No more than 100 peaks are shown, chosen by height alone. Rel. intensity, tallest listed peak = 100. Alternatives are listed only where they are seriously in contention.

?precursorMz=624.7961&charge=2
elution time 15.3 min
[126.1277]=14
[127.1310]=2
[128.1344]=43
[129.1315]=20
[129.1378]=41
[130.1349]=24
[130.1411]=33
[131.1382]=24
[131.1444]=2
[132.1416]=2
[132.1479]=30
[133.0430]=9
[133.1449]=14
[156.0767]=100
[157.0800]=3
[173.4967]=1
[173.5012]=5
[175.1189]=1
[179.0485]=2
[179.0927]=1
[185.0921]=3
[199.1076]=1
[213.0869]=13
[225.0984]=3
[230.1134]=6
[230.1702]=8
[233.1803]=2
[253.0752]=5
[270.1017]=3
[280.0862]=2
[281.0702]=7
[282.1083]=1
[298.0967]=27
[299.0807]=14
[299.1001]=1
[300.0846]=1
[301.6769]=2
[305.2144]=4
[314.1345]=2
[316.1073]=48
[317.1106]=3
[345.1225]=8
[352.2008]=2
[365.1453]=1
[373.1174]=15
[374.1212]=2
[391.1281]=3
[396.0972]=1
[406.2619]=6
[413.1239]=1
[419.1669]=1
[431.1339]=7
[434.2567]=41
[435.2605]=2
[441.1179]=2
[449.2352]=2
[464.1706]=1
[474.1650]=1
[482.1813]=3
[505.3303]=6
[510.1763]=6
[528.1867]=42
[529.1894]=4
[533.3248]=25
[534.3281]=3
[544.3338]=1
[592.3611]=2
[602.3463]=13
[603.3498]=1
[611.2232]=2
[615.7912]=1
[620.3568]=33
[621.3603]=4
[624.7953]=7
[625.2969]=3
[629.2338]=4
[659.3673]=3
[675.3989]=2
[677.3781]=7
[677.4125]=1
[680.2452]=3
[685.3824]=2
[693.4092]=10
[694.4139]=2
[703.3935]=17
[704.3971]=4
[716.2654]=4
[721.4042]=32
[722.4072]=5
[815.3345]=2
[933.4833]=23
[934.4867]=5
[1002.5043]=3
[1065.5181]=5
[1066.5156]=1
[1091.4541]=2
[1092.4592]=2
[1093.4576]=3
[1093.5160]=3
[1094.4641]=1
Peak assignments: y1 156.0767; y2 316.1073; y3 431.1339; y4 528.1867; y5 629.2338; y6 716.2654; y7 815.3345; b1 434.2567; b2 533.3248; b3 620.3568; b4 721.4042; b6 933.4833; b7 1093.5160; y2-H2O 298.0967; y3-H2O 413.1239; y4-H2O 510.1763; y5-H2O 611.2232; b3-H2O 602.3463; b4-H2O 703.3935; a1 406.2619; a2 505.3303; a3 592.3611; a4 693.4092; a7 1065.5181; prec-H2O^2 615.7912; prec^2 624.7953; internal-PD-CO 185.0921; internal-TP 199.1076; internal-PD 213.0869; internal-TPD 314.1345; internal-PDC[Carbamidomethyl] 373.1174; internal-TPDC[Carbamidomethyl] 474.1650; imm(C(cam)) 133.0430; tag ion 305.2144; reporter 126.1277; reporter 127.1310; reporter 128.1344; reporter 129.1315; reporter 129.1378; reporter 130.1349; reporter 130.1411; reporter 131.1382; reporter 131.1444; reporter 132.1416; reporter 132.1479; reporter 133.1449; y1 isotope 157.0800; y2-H2O isotope 299.1001; y2 isotope 317.1106; internal-PDC[Carbamidomethyl] isotope 374.1212; b1 isotope 435.2605; y4 isotope 529.1894; b2 isotope 534.3281; b3-H2O isotope 603.3498; b3 isotope 621.3603; prec^2 isotope 625.2969; a4 isotope 694.4139; b4-H2O isotope 704.3971; b4 isotope 722.4072; b6 isotope 934.4867; a7 isotope 1066.5156
Match: [TMTpro]-EVSTPDC[Carbamidomethyl]H
Match confidence: 99%
Calculated mass: 1247.5777 Da
Intensity explained: 87%
Protein match: Myelin-associated glycoprotein (Mag, A6JA35)
Location: 575-582
Taxon: Rattus norvegicus
Neutral mass: 1247.578 Da
Order not fixed by the main ion series: none

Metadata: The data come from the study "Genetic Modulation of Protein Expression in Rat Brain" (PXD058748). Organism: Rattus norvegicus. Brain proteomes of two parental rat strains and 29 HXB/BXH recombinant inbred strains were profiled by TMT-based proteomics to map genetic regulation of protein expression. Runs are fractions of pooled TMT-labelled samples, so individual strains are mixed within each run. The sample: material: whole brain. Digest: trypsin. Instrument = Orbitrap Fusion; fragmentation = HCD.